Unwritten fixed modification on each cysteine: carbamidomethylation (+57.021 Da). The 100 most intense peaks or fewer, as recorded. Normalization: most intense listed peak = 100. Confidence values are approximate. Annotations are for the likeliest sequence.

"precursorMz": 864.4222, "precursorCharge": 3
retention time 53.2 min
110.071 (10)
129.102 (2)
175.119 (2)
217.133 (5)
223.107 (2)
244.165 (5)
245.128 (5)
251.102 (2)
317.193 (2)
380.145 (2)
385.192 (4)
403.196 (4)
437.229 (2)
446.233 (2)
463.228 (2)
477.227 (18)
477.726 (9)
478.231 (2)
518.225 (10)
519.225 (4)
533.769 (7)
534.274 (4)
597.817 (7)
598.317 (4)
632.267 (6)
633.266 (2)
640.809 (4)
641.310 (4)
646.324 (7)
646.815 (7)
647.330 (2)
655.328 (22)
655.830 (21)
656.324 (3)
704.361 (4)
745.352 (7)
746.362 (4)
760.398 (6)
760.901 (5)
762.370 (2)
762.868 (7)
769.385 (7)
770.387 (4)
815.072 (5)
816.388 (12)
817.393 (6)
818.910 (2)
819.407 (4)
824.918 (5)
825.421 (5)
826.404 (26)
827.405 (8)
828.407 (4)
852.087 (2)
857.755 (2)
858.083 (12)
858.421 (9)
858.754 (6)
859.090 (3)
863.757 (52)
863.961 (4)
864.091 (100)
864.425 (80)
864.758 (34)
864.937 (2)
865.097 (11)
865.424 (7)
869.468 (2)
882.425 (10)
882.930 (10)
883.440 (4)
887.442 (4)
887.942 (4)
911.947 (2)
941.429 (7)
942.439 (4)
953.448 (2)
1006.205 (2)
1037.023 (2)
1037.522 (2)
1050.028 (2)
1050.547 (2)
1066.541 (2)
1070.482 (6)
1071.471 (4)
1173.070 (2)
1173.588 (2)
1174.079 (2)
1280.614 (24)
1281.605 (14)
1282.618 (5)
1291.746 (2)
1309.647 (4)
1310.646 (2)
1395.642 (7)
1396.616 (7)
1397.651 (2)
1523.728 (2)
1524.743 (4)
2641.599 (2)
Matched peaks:
- 110.071: H immonium
- 175.119: y1
- 317.193: y3
- 385.192: y7^2
- 446.233: y4
- 640.809: y12^2
- 641.310: y12^2+i
- 762.370: y14^2
- 769.385: y7
- 770.387: y7+i
- 818.910: y15^2
- 826.404: y8
- 827.405: y8+i
- 828.407: y8+2i
- 887.442: y16^2
- 887.942: y16^2+i
- 911.947: b17^2
- 941.429: y9
- 942.439: y9+i
- 1070.482: y10
- 1173.070: y22^2
- 1280.614: y12
- 1395.642: y13
- 1523.728: y14
- 1524.743: y14+i
Sequence: [+42.0106]-FGSADNIAHLKDPLEDGPPEEAAR (prob. 90%)
PTMs: acetylation on the N-terminus; Share of listed intensity explained: 18%; Bond coverage: 13 of 23; Protein match: Transmembrane and coiled-coil domains protein 2 (TMCC2, O75069); Residues whose order the peaks leave open: F1-G2, S3-A8, P13-L14, P18-E20

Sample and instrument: The sample material stems from Homo sapiens. Digestion protease: trypsin. Fragmentation was carried out by HCD.